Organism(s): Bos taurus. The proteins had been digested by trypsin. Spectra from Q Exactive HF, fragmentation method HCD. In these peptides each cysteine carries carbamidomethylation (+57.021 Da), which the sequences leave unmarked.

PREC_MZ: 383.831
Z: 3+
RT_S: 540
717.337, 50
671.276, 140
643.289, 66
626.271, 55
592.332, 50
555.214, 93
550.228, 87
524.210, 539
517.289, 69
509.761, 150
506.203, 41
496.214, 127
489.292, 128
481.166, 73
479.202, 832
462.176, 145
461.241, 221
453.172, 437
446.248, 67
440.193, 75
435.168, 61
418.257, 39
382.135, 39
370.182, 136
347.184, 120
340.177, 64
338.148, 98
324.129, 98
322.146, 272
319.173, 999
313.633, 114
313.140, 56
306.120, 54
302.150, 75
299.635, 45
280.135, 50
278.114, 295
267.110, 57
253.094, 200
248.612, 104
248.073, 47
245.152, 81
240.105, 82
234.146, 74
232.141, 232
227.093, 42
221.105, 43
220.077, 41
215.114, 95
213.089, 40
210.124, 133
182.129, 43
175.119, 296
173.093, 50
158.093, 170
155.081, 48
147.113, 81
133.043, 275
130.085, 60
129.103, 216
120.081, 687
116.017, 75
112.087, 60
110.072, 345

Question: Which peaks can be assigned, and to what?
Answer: 110.072 -> imm(H) | 112.087 -> imm(R-NH3) | 120.081 -> imm(F) | 133.043 -> imm(C(cam)) | 158.093 -> y1-NH3 | 173.093 -> a2 | 175.119 -> y1 | 215.114 -> y2-NH3 | 227.093 -> b4++ | 232.141 -> y2 | 240.105 -> y4++ | 253.094 -> internal HD | 267.110 -> internal EH | 302.150 -> y3-NH3 | 319.173 -> y3 | 324.129 -> internal HDA | 338.148 -> b3 | 382.135 -> internal EHD | 453.172 -> b4 | 462.176 -> y4-NH3 | 479.202 -> y4 | 496.214 -> a5 | 506.203 -> b5-H2O | 524.210 -> b5 | 626.271 -> y5 | 671.276 -> b6

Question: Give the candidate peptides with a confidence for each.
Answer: AEHDAFCSGR, confident

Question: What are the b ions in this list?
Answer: b3, b4, b5 and b6.

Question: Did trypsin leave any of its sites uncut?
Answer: It has none.